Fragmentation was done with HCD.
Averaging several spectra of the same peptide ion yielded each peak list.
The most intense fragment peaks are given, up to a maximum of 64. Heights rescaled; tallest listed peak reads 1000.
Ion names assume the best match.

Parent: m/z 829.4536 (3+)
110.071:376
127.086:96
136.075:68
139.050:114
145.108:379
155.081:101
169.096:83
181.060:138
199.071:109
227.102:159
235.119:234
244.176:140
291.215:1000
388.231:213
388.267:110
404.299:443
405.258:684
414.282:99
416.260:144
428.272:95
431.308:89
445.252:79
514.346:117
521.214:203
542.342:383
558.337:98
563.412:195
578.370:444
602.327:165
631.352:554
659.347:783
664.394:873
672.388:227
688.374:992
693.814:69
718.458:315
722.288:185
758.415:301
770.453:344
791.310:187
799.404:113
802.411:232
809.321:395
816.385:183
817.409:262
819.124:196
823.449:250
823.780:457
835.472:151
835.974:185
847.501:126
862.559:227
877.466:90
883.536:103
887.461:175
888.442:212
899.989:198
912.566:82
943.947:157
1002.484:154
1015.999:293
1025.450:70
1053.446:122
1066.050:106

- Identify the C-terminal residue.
  Lysine, symbol K.

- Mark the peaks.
  291.22 y1 +K(itraq4), 405.26 y2 +N, 631.35 y4 +PE, 688.37 y5 +G, 817.41 y6 +E, 802.41 y12^2, 244.18 b1 +(itraq4)-V, 414.28 b3 +IG, 542.34 b4 +Q, 770.45 b6 +EV, 883.54 b7 +I, 578.37 b8^2 +K(itraq4), 664.39 b10^2 +GD, 835.47 b13^2 +VNE, 899.99 b14^2 +E, 388.23 y2-17, 799.40 y6-18, 514.35 a4, 823.45 parent-18^3, 823.78 parent-17^3, 127.09 int GP-28, 155.08 int GP, 227.10 int PE, 445.25 int K(itraq4)GD, 558.34 int IK(itraq4)GD, 145.11 tag ion, 835.97 b13^2 M+1

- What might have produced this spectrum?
  (itraq4)-VIGQEVIK(itraq4)GDVNEEGPENK(itraq4), 0.99

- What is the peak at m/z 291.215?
  The m/z 291.215 peak is y1, meaning the last residue (K), charge 1+.

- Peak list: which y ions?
  y1, y2, y4, y5, y6 and y12.

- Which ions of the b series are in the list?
  b1, b3, b4, b6, b7, b8, b10, b13 and b14.